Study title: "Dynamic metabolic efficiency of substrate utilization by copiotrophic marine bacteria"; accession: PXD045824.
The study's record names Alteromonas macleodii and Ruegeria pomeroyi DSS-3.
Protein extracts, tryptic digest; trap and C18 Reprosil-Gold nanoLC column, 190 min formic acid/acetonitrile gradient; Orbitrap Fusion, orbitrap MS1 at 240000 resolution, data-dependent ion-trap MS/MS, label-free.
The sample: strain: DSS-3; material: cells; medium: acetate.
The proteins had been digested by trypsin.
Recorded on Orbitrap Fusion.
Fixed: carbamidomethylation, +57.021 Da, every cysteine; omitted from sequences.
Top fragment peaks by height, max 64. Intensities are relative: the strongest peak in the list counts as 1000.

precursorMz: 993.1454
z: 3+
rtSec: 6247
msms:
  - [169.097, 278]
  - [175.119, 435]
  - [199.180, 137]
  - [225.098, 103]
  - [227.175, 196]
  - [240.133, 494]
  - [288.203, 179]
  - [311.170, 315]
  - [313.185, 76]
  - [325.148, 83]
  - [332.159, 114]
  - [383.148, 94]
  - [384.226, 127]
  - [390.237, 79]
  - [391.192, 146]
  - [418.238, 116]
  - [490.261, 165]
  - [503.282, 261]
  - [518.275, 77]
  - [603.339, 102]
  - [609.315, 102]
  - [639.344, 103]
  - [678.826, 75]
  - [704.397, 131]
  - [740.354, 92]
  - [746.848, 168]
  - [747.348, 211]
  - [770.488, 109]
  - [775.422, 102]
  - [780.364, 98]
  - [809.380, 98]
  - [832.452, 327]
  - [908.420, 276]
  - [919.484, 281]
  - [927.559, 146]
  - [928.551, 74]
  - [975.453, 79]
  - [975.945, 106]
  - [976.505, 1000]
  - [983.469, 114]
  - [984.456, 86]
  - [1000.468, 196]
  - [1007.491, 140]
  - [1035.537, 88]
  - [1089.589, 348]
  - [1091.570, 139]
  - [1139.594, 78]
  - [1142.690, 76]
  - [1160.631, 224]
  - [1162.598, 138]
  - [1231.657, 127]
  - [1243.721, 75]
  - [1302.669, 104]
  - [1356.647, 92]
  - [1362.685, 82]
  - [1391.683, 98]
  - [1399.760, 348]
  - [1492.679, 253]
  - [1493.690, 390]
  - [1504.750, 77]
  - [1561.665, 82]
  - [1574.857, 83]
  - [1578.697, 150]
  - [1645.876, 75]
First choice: GTIGGSLANNDPSACYPAAALGSGATIVTDR
Conf.: 90%
Mods: only the fixed ones
Monoisotopic mass: 2976.4247 Da
Precursor mass error: -3.5 ppm
Explained intensity: 51%
Observed mass: 2976.414 Da
Matched peaks: [(175.119, "y1"), (391.192, "y3"), (490.261, "y4"), (603.339, "y5"), (704.397, "y6"), (775.422, "y7"), (832.452, "y8"), (919.484, "y9"), (976.505, "y10"), (1089.589, "y11"), (1160.631, "y12"), (1231.657, "y13"), (1399.760, "y15"), (1000.468, "b11"), (1578.697, "b16"), (311.170, "b4-H2O"), (639.344, "b8-H2O"), (1561.665, "b16-NH3"), (169.097, "internal PA"), (240.133, "internal PAA"), (313.185, "internal AALG"), (332.159, "internal YPA")]